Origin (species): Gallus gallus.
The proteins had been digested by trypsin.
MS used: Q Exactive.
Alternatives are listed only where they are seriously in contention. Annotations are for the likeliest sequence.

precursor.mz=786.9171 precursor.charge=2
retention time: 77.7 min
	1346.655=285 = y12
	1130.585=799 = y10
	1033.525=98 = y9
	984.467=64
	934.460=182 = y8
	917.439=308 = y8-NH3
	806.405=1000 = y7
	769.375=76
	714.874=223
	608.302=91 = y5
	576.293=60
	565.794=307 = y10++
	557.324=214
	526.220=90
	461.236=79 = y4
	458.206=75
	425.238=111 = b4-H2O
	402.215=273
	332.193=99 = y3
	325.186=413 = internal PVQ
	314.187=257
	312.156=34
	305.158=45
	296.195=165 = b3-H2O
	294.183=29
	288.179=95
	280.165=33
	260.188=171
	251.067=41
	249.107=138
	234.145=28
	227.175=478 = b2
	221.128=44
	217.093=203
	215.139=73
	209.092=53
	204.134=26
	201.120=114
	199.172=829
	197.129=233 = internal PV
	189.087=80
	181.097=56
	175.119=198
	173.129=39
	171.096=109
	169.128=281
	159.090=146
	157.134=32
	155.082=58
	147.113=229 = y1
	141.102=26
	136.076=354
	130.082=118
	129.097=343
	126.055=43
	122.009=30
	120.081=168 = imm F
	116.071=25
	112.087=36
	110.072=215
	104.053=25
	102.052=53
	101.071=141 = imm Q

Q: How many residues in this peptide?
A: The peptide has 14 residues.

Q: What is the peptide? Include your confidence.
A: LLSEPVQPTFEANK [99%]

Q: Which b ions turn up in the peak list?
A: b2.